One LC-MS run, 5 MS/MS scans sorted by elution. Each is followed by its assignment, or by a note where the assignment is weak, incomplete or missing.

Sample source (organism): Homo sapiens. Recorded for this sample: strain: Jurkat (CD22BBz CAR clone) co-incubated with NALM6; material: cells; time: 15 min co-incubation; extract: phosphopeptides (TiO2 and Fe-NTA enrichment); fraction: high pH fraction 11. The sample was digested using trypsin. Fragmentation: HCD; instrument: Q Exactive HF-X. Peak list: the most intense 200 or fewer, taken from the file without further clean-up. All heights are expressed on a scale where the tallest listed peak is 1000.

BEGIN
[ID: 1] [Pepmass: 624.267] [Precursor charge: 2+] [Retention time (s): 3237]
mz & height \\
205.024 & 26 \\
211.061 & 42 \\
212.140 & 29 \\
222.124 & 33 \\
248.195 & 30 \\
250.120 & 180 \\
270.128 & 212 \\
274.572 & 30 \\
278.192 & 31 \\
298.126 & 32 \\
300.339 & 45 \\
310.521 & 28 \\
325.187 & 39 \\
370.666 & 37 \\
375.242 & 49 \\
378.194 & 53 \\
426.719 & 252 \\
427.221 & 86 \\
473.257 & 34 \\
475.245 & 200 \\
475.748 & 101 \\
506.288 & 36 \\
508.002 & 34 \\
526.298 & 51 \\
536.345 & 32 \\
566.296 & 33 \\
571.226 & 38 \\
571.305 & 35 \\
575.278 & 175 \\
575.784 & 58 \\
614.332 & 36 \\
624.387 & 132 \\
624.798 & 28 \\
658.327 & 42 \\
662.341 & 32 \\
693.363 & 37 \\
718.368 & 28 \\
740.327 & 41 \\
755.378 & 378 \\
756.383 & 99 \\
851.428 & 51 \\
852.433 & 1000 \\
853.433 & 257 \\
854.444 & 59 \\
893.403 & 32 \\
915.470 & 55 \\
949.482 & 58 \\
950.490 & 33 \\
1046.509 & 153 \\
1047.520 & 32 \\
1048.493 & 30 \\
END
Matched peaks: 852.433 y8 | 755.378 y7 | 853.433 y8 13C | 426.719 y8^2 | 475.245 y9^2 | 575.278 parent-H3PO4^2 | 475.748 y9^2 13C | 756.383 y7 13C | 427.221 y8^2 13C | 854.444 y8 13C2 | 575.784 parent-H3PO4^2 13C | 949.482 y9 | 378.194 y7^2 | 658.327 y6 | 950.490 y9 13C | 298.126 b3-H3PO4
Candidate peptides:
#1 MS[Phospho]PPPSGFGER[Label:13C(6)] (confidence 0.75)
Measured neutral mass: 1246.519 Da

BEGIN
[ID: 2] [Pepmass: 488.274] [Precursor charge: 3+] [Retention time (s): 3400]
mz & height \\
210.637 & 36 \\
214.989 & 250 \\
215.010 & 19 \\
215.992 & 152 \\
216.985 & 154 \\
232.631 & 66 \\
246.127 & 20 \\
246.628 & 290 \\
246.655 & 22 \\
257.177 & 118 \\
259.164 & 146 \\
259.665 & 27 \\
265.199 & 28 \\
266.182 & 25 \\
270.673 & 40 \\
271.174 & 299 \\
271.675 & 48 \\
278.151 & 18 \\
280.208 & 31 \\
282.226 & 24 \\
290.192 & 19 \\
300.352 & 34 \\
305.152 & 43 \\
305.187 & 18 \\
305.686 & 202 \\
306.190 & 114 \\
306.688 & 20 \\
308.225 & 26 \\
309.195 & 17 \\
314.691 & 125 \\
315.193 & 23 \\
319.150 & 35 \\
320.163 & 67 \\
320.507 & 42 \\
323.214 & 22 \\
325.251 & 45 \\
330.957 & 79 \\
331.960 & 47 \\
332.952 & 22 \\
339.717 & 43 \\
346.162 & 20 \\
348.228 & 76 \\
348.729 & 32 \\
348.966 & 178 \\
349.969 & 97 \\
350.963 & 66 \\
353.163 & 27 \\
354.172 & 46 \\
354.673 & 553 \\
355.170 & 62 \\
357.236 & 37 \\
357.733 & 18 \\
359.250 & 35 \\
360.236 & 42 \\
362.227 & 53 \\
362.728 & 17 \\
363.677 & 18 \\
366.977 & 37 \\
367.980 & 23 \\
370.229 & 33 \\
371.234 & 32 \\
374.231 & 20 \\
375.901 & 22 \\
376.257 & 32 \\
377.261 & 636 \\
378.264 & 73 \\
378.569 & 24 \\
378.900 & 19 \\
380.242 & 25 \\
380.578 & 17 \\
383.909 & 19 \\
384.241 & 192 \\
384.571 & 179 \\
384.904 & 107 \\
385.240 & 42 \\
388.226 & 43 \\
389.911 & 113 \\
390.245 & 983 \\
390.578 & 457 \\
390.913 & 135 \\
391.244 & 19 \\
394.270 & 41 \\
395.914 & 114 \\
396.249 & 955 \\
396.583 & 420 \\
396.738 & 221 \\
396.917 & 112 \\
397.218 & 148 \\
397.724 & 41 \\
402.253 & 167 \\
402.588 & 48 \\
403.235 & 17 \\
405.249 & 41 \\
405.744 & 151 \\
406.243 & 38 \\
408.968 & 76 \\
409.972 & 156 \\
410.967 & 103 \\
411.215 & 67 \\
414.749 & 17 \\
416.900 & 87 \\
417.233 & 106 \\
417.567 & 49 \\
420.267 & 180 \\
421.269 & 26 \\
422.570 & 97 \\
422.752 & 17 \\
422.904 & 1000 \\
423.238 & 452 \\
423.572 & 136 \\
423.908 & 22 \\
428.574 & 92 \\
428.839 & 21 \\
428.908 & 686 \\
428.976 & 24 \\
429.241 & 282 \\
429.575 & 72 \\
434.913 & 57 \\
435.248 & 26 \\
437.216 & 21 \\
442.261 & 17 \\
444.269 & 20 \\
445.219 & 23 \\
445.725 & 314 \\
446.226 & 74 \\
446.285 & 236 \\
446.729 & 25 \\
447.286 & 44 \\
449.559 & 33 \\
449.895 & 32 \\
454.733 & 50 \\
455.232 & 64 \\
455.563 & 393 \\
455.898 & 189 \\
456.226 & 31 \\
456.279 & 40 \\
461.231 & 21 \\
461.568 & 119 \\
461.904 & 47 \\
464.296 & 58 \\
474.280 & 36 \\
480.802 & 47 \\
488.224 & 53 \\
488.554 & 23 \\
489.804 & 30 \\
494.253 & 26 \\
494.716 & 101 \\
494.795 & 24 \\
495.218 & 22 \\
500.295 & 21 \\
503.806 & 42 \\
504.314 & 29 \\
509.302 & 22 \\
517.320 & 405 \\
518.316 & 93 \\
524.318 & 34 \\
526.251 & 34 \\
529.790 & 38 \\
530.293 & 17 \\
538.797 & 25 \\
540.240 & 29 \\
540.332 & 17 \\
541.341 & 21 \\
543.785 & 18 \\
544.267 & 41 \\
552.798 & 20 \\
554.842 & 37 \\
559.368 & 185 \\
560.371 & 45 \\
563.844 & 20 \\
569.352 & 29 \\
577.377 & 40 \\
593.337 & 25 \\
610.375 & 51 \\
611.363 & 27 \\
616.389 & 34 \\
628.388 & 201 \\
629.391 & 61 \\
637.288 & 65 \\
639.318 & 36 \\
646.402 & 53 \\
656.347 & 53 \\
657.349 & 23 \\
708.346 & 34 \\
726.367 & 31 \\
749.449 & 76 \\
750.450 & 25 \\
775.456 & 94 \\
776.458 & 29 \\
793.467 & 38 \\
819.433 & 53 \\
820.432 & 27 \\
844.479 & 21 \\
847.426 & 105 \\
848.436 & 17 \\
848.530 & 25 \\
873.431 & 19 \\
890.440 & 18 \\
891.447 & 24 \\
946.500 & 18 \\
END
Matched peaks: none
Candidate peptides: no peptide assigned
Measured neutral mass: 1461.800 Da

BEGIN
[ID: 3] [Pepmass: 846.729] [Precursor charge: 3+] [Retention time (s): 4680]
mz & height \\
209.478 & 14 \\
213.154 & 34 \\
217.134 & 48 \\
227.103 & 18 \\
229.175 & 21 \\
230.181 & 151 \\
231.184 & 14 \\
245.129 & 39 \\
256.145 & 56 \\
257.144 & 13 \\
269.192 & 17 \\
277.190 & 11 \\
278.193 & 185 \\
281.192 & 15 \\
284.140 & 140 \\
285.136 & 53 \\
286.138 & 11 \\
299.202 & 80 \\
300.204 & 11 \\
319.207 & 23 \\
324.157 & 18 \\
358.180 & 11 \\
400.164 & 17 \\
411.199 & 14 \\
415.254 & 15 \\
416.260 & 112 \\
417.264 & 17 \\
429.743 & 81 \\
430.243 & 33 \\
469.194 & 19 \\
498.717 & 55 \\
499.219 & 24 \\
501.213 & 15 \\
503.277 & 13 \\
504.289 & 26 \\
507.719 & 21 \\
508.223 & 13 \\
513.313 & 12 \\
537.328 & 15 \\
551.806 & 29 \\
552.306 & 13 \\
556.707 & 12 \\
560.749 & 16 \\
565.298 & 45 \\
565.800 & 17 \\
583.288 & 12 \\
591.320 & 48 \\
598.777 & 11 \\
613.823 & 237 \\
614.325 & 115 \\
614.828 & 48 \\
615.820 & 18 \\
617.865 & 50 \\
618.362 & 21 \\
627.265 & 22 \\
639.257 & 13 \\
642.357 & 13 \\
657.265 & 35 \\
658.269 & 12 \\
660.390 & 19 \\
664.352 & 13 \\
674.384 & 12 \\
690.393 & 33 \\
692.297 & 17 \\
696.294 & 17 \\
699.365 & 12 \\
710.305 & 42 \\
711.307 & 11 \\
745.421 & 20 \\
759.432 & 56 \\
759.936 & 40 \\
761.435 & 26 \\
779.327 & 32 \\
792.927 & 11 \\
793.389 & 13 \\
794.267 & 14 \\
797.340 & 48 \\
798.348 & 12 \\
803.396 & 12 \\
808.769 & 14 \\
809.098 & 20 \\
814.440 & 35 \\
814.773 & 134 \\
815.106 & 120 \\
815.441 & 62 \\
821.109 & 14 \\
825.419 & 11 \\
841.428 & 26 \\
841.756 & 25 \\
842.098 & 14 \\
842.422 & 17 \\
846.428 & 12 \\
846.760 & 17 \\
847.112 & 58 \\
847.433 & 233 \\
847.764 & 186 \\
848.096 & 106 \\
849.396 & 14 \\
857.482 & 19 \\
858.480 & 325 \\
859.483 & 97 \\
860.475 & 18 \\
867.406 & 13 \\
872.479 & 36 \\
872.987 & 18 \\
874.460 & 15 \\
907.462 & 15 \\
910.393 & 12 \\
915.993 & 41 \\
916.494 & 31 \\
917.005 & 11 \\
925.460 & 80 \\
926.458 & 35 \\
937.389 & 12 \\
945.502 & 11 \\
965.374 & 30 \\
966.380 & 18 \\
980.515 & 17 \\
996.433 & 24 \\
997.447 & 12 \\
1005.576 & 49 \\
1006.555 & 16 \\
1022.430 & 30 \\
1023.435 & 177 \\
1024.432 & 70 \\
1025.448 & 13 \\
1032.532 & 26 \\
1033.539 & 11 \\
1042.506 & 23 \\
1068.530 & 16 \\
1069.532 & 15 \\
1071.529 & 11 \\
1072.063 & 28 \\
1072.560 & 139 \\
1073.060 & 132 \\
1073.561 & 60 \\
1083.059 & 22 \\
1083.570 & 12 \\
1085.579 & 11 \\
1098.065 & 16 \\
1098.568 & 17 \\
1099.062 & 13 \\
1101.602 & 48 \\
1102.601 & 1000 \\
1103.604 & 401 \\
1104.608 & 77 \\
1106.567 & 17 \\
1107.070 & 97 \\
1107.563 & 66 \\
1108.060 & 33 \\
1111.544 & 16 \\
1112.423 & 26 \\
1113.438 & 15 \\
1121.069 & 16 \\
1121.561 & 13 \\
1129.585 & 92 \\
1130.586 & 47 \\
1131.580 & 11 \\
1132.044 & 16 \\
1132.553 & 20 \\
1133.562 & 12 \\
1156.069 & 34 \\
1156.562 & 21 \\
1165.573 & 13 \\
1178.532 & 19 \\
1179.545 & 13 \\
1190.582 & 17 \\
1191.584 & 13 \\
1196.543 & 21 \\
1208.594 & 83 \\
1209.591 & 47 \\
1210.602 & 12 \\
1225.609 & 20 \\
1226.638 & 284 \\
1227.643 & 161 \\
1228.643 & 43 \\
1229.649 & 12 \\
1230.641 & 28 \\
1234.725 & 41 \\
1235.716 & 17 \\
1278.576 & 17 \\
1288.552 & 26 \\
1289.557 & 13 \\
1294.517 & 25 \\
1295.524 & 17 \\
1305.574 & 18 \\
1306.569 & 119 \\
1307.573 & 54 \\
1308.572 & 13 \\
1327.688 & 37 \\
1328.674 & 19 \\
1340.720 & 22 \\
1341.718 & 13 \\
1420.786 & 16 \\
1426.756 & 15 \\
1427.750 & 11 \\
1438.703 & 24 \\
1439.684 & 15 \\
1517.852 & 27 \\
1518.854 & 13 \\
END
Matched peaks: 1226.638 y11 | 613.823 y11^2 | 1227.643 y11 13C | 614.325 y11^2 13C | 1129.585 y10 | 285.136 b2 | 614.828 y11^2 13C2 | 797.340 b14^2 | 1130.586 y10 13C | 565.298 y10^2 | 1228.643 y11 13C2 | 1327.688 y12 | 657.265 b6-H3PO4 | 965.374 b8 | 1112.423 b9 | 1032.532 y9 | 1294.517 b11-H2O | 507.719 b9-H3PO4^2 | 745.421 y6 | 966.380 b8 13C | 400.164 b3 | 696.294 b12-H2O^2 | 1295.524 b11-H2O 13C | 565.800 y10^2 13C | 501.213 b4 | 1426.756 y13 | 537.328 y4 | 874.460 y7 | 867.406 b8-H3PO4 | 664.352 y12^2 | 508.223 b9-H3PO4^2 13C | 257.144 a2 | 674.384 y5 | 937.389 a8 | 1229.649 y11 13C3 | 658.269 b6-H3PO4 13C | 556.707 b9^2 | 945.502 y8 | 1131.580 y10 13C2 | 1427.750 y13 13C | 286.138 b2 13C | 1033.539 y9 13C
Candidate peptides:
#1 FHDTSS[Phospho]PLM[Oxidation]VTPPSAEAHWAVR[Label:13C(6)] (confidence 0.65)
#2 FHDTS[Phospho]SPLM[Oxidation]VTPPSAEAHWAVR[Label:13C(6)] (confidence 0.30)
Measured neutral mass: 2537.165 Da

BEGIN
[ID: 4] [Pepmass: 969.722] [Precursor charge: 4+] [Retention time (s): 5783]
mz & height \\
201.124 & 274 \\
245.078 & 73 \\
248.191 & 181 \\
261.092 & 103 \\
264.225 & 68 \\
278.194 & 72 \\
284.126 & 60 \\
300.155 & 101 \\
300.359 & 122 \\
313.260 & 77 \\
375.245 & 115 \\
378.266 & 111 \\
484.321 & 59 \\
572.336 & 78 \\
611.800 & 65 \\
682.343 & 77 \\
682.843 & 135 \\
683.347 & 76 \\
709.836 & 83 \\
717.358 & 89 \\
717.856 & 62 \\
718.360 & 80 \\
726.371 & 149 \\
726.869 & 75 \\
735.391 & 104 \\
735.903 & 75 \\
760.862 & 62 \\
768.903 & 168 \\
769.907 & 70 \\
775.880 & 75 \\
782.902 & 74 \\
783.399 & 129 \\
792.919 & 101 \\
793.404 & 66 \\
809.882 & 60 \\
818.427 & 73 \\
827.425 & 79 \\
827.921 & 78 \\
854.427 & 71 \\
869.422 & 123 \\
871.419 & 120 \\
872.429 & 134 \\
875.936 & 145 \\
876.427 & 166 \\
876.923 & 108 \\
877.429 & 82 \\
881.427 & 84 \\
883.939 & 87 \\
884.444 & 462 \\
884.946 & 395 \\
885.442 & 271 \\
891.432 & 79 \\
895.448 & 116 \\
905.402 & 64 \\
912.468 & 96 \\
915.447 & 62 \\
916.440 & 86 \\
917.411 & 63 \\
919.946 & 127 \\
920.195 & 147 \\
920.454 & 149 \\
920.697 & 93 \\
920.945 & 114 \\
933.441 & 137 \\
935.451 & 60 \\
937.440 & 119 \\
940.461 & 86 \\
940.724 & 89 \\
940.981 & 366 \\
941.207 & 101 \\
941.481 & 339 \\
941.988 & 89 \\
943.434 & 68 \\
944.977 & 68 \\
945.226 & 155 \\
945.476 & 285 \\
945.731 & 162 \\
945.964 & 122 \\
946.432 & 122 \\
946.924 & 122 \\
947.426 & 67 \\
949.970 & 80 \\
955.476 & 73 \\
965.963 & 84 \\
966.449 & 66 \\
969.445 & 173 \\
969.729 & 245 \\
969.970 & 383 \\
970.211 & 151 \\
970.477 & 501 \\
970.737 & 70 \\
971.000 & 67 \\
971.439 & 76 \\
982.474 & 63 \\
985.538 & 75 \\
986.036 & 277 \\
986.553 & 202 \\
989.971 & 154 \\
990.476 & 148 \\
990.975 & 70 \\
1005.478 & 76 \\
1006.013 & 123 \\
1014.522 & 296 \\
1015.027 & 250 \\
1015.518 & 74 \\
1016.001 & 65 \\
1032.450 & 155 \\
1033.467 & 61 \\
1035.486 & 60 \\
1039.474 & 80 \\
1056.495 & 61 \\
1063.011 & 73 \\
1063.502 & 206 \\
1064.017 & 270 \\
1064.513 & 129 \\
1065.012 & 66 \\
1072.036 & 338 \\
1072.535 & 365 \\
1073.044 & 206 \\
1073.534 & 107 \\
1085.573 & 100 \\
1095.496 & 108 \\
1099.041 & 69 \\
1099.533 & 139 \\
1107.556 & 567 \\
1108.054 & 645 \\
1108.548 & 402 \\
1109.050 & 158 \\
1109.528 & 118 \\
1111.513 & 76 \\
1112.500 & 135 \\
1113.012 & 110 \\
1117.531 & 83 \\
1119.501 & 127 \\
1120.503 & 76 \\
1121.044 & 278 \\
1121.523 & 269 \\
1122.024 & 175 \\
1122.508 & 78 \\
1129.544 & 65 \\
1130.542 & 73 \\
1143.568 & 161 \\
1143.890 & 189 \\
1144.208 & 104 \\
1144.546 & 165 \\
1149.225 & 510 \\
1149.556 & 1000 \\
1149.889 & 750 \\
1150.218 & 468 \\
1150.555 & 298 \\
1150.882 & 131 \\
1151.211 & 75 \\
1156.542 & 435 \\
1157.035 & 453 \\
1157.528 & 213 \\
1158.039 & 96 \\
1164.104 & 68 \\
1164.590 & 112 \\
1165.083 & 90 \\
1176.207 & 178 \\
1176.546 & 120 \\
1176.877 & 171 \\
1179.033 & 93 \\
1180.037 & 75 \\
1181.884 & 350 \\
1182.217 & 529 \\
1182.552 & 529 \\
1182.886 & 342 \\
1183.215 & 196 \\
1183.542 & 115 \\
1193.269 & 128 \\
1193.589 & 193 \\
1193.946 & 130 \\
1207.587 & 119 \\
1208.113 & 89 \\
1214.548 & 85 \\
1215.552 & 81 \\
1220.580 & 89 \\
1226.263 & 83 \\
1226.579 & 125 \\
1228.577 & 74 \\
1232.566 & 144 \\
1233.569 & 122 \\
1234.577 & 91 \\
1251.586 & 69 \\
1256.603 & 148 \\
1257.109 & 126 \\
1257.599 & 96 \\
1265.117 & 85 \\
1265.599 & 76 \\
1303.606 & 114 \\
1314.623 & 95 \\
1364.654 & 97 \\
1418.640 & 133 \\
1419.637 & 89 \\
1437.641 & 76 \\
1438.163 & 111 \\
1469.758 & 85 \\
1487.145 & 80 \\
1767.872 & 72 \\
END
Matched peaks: 1108.054 y19-H3PO4^2 13C | 1107.556 y19-H3PO4^2 | 1182.552 y30^3 13C2 | 1182.217 y30^3 13C | 884.444 y15-H3PO4^2 | 1157.035 y19^2 13C | 1156.542 y19^2 | 1108.548 y19-H3PO4^2 13C2 | 884.946 y15-H3PO4^2 13C | 940.981 y16-H3PO4^2 | 1072.535 y18-H3PO4^2 13C | 1181.884 y30^3 | 1182.886 y30^3 13C3 | 941.481 y16-H3PO4^2 13C | 1072.036 y18-H3PO4^2 | 1014.522 y17-H3PO4^2 | 945.476 parent-H3PO4^4 13C | 1121.044 y18^2 | 201.124 b2 | 885.442 y15-H3PO4^2 13C2 | 1015.027 y17-H3PO4^2 13C | 1157.528 y19^2 13C2 | 1063.502 y17^2 | 1073.044 y18-H3PO4^2 13C2 | 876.427 y14^2 | 945.731 parent-H3PO4^4 13C2 | 1109.050 y19-H3PO4^2 13C3 | 945.226 parent-H3PO4^4 | 989.971 y16^2 | 726.371 b13^2 | 1256.603 y21^2 | 990.476 y16^2 13C | 875.936 b16^2 | 933.441 y15^2 | 682.843 b12^2 | 1112.500 y18-NH3^2 | 783.399 b14^2 13C | 1257.109 y21^2 13C | 1006.013 b18^2 | 1207.587 y21-H3PO4^2 | 378.266 y3 | 876.923 y14^2 13C | 735.391 y12^2 | 300.155 internal-IAD | 792.919 y13^2 | 1158.039 y19^2 13C3 | 717.358 b13-H2O^2 | 941.988 y16-H3PO4^2 13C2 | 940.461 b17-H2O^2 | 1265.117 y22-H3PO4^2 | 877.429 y14^2 13C2 | 718.360 b13-H2O^2 13C2 | 827.425 y14-H3PO4^2 | 827.921 y14-H3PO4^2 13C | 572.336 internal-PVENK[Label:2H(4)] | 1437.641 y25-H3PO4^2 | 683.347 b12^2 13C | 726.869 b13^2 13C | 782.902 b14^2 | 818.427 b15^2 | 1767.872 y15-H3PO4 | 990.975 y16^2 13C2 | 264.225 y2 | 1164.104 y20-H3PO4^2 | 717.856 b13-H2O^2 13C | 1035.486 y26^3 | 484.321 y8^2
Candidate peptides:
#1 TVK[Label:2H(4)]PVENK[Label:2H(4)]DDDDSIADFLNS[Phospho]DEEEDR[Label:13C(6)]VSLQNLK[Label:2H(4)] (confidence 0.70)
#2 TVK[Label:2H(4)]PVENK[Label:2H(4)]DDDDSIADFLNSDEEEDR[Label:13C(6)]VS[Phospho]LQNLK[Label:2H(4)] (confidence 0.20)
Measured neutral mass: 3874.859 Da

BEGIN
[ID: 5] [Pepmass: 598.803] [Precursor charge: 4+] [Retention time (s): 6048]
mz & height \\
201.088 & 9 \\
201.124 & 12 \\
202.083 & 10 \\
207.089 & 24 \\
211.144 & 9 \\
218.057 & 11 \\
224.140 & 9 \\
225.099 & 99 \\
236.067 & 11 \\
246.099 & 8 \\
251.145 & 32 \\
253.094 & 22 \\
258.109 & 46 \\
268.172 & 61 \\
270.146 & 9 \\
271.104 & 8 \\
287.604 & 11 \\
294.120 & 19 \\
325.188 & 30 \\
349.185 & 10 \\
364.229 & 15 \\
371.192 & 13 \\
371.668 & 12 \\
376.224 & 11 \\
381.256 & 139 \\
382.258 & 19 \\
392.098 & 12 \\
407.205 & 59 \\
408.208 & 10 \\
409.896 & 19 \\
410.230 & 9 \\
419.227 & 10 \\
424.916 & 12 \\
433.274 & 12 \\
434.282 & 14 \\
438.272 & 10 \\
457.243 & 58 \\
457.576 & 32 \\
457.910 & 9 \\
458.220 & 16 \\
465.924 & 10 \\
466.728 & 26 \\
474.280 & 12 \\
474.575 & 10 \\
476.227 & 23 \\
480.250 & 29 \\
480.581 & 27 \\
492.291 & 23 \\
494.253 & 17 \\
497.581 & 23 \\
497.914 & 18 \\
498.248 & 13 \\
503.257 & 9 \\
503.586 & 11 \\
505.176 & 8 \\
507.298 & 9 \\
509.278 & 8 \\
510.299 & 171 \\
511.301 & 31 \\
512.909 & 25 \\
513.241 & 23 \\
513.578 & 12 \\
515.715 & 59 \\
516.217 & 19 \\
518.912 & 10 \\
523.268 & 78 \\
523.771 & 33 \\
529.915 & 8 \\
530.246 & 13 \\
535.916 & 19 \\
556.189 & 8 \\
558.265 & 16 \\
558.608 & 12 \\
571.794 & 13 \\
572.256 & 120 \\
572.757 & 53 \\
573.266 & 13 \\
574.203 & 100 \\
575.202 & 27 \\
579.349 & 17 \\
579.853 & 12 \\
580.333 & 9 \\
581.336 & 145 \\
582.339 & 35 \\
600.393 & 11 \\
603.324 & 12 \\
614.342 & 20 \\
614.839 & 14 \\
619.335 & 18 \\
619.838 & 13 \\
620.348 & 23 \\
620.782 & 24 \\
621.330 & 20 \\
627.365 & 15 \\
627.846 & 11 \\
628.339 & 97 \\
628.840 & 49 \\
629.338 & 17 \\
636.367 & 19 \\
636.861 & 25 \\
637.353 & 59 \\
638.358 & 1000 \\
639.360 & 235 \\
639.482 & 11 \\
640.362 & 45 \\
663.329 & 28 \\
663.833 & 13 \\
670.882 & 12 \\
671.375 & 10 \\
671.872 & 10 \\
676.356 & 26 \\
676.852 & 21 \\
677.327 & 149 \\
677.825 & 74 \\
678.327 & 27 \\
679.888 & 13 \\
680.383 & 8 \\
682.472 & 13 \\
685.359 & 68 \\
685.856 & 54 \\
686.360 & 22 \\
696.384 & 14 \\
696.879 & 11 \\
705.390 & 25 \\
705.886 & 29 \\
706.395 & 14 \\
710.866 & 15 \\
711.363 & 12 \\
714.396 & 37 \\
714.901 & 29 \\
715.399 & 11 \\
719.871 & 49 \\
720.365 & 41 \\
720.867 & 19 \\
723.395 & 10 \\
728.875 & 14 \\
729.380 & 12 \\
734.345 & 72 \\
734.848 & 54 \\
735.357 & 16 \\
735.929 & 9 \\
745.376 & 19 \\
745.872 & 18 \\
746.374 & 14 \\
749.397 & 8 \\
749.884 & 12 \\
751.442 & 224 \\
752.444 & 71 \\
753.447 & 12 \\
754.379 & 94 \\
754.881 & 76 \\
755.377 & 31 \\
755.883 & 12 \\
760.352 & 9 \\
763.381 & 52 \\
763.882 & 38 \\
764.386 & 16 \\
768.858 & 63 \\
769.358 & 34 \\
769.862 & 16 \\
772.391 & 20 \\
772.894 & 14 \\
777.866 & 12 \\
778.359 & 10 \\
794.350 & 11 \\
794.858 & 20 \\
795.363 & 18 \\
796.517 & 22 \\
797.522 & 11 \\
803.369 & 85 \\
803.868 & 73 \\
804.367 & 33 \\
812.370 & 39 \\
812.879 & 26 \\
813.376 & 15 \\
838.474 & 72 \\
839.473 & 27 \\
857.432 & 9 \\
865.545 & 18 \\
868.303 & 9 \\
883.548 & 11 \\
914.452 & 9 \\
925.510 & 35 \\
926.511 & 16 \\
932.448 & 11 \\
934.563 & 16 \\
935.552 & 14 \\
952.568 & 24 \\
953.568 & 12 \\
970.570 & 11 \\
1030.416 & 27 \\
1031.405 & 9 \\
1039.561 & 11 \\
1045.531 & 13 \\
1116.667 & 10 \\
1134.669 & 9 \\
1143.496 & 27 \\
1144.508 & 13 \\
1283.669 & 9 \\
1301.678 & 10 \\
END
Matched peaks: 638.358 y6 | 639.360 y6 13C | 751.442 y7 | 510.299 y4 | 677.327 b11^2 | 581.336 y5 | 381.256 y3 | 572.256 b9^2 | 574.203 b5-H3PO4 | 225.099 b2 | 628.339 b11-H3PO4^2 | 523.268 b9-H3PO4^2 | 677.825 b11^2 13C | 838.474 y8 | 734.345 b12^2 | 752.444 y7 13C | 685.359 b12-H3PO4^2 | 768.858 b13-H2O^2 | 268.172 y2 | 407.205 b4-H3PO4 | 515.715 b8^2 | 685.856 b12-H3PO4^2 13C | 734.848 b12^2 13C | 572.757 b9^2 13C | 628.840 b11-H3PO4^2 13C | 258.109 internal-GAE | 640.362 y6 13C2 | 812.370 b14-H2O^2 | 925.510 y9 | 582.339 y5 13C | 769.358 b13-H2O^2 13C | 523.771 b9-H3PO4^2 13C | 251.145 y2-NH3 | 511.301 y4 13C | 325.188 internal-PLN | 839.473 y8 13C | 678.327 b11^2 13C2 | 1030.416 b8 | 575.202 b5-H3PO4 13C | 812.879 b14-H2O^2 13C | 466.728 b8-H3PO4^2 | 207.089 b2-H2O | 620.782 b10^2 | 492.291 y4-H2O | 620.348 y6-H2O | 253.094 b4^2 | 686.360 b12-H3PO4^2 13C2 | 621.330 y6-NH3 | 772.391 b14-H3PO4^2 | 516.217 b8^2 13C | 382.258 y3 13C | 294.120 b3-H3PO4 | 629.338 b11-H3PO4^2 13C2 | 926.511 y9 13C | 769.862 b13-H2O^2 13C2 | 364.229 y3-NH3 | 813.376 b14-H2O^2 13C2 | 772.894 b14-H3PO4^2 13C | 728.875 b13-H3PO4^2 | 571.794 b10-H3PO4^2 | 1045.531 b9-H3PO4 | 371.192 internal-LGAE | 682.472 internal-PVR[Label:13C(6)]LPL | 392.098 b3 | 729.380 b13-H3PO4^2 13C | 201.124 internal-SL | 753.447 y7 13C2 | 777.866 b13^2 | 287.604 b5-H3PO4^2 | 932.448 b8-H3PO4 | 376.224 y7^2 | 518.912 b13^3 | 438.272 internal-LPLN | 202.083 internal-NS | 408.208 b4-H3PO4 13C | 868.303 b7 | 201.088 internal-AE | 211.144 internal-LP | 505.176 b4
Candidate peptides:
#1 HSS[Phospho]IS[Phospho]PVR[Label:13C(6)]LPLNSSLGAELSR[Label:13C(6)] (confidence 0.90)
#2 HS[Phospho]SIS[Phospho]PVR[Label:13C(6)]LPLNSSLGAELSR[Label:13C(6)] (confidence 0.05)
Measured neutral mass: 2391.183 Da